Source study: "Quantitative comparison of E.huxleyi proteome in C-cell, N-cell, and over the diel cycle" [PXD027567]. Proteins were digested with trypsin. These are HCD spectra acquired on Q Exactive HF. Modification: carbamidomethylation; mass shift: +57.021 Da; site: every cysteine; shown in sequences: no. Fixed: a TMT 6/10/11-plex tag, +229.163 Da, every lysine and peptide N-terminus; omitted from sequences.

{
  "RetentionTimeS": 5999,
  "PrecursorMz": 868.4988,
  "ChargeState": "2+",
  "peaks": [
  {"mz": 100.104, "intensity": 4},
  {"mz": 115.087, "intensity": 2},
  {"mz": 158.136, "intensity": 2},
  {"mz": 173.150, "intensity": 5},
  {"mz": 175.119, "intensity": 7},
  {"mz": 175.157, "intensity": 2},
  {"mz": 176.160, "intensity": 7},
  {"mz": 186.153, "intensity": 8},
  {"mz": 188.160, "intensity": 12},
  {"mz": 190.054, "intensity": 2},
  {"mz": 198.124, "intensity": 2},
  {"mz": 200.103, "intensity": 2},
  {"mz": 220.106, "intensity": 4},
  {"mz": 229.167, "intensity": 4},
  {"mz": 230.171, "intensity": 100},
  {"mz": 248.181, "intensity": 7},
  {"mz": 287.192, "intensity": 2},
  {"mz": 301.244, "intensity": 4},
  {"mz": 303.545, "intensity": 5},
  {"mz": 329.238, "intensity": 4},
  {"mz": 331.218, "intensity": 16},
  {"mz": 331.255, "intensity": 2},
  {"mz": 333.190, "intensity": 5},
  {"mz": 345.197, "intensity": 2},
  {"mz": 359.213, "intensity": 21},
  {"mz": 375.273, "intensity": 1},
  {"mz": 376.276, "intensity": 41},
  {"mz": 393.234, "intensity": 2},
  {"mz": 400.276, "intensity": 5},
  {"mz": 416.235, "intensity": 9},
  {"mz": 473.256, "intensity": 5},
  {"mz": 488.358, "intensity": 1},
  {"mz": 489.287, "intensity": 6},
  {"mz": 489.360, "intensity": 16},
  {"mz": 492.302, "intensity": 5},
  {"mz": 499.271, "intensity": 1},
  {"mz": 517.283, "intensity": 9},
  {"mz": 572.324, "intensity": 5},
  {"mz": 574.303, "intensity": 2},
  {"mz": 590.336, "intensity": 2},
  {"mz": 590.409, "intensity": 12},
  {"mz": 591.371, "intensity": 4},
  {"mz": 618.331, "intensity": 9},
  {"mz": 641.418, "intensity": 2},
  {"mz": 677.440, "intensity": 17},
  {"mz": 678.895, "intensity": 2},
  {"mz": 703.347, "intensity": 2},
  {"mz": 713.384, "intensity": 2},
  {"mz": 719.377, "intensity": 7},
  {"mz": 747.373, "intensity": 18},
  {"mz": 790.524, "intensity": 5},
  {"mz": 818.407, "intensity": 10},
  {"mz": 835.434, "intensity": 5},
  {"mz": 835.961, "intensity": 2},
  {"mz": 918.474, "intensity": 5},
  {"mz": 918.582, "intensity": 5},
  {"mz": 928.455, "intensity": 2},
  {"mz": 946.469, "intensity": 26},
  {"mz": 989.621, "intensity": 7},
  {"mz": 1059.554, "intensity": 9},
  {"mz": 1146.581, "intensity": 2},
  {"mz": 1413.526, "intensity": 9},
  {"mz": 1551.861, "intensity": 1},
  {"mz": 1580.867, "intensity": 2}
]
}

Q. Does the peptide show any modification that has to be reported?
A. None to report.

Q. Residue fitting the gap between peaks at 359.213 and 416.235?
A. gap=57.022; residue=glycine (G); residue mass=57.021

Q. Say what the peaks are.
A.
376.276 → y1 +K
489.360 → y2 +L
590.409 → y3 +T
677.440 → y4 +S
790.524 → y5 +I
918.582 → y6 +Q
989.621 → y7 +A
359.213 → b1 +E
416.235 → b2 +G
517.283 → b3 +T
618.331 → b4 +T
747.373 → b5 +E
818.407 → b6 +A
946.469 → b7 +Q
1059.554 → b8 +I
1146.581 → b9 +S
499.271 → b3-H2O
928.455 → b7-H2O
331.218 → a1
489.287 → a3
590.336 → a4
719.377 → a5
918.474 → a7
200.103 → internal AQ
230.171 → intact tag

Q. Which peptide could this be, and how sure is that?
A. EGTTEAQISTLK
Probability correct: 99%
Other candidates: none close

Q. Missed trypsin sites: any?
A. None present.

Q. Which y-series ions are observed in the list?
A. y1, y2, y3, y4, y5, y6 and y7.